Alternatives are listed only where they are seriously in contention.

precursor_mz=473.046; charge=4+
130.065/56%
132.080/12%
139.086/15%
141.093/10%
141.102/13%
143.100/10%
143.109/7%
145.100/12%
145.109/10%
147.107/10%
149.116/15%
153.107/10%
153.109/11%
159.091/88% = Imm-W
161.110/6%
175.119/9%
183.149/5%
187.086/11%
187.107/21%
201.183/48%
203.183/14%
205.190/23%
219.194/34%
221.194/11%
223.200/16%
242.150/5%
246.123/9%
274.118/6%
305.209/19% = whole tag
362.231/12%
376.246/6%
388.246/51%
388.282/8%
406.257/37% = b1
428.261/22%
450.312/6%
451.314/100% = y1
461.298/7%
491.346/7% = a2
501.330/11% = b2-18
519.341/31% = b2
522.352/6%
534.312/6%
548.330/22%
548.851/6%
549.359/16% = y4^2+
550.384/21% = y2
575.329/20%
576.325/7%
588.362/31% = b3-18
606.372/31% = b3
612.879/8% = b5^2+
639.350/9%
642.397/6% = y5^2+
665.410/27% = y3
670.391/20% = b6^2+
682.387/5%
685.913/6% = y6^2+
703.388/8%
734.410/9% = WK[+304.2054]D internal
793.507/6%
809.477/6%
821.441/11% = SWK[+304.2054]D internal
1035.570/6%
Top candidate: [+304.2054]-TLSWK[+304.2054]DVK[+304.2054]
Estimated confidence: very strong
Modifications: an iTRAQ 8-plex tag on the N-terminus, an iTRAQ 8-plex tag on K5 and an iTRAQ 8-plex tag on K8
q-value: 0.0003
Neutral mass: 1888.155 Da

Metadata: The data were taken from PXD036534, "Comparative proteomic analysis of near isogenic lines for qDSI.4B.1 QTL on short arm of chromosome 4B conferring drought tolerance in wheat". The sample analysed here came from Triticum aestivum. Flag leaf protein extracted in SDS buffer, chloroform/methanol precipitated, trypsin digested, reduced/alkylated (TCEP/MMTS), iTRAQ 8-plex labelled and pooled; high-pH C18 fractionation into 12 fractions; nanoLC C18 on Q Exactive HF, data-dependent MS/MS. Experimental condition: strain: near-isogenic line pair qDSI.4B.1-8; material: flag leaf; time: 7 days after anthesis; fraction: 8. The digesting enzyme was trypsin. The instrument used was Q Exactive HF.